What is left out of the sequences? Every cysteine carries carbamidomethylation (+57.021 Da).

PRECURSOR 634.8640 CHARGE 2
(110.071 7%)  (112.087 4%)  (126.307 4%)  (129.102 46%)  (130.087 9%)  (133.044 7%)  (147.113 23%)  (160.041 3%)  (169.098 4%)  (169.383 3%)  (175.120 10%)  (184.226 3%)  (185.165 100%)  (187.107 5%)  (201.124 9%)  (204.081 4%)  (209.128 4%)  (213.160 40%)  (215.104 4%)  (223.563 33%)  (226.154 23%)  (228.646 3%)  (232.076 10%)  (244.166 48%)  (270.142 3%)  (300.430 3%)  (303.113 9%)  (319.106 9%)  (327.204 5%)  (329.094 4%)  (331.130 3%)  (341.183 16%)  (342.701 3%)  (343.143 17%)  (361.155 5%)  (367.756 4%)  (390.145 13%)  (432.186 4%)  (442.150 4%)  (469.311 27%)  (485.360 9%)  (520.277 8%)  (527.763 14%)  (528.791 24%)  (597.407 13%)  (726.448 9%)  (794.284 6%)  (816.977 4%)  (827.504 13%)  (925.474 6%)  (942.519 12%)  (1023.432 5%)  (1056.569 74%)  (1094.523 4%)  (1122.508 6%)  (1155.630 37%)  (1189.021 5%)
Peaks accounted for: 185.17 a(2), 1056.57 y(9), 244.17 y(2), 129.10 y(1)-H2O, 213.16 b(2), 1155.63 y(10), 469.31 y(4), 528.79 y(9)^2, 147.11 y(1), 226.15 y(2)-H2O, 827.50 y(7), 597.41 y(5), 942.52 y(8), 726.45 y(6), 130.09 y(1)-NH3, 520.28 y(9)-NH3^2, 327.20 b(3)
Candidate: IVNDTEKPKPK
Estimated confidence: 99%
Other contenders: none in contention
Modifications: none | Monoisotopic mass: 1267.7136 Da | Precursor mass error: -0.1 ppm | Matched intensity: 65% | Backbone bonds with an ion: 9 of 10 | Species: Saccharomyces cerevisiae | Measured neutral mass: 1267.713 Da | Order not fixed by the main ion series: P8-K9

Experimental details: Species listed for the study: Chlamydomonas reinhardtii and Saccharomyces cerevisiae. Recorded for this sample: material: cell lysate; medium: full medium with 2% glucose; extract: GFP-Trap co-immunoprecipitation, on-bead tryptic digest. The digestion used trypsin. Tandem mass spectra were obtained on Q Exactive HF. Charge deconvolution was applied to those fragments whose charge was readable.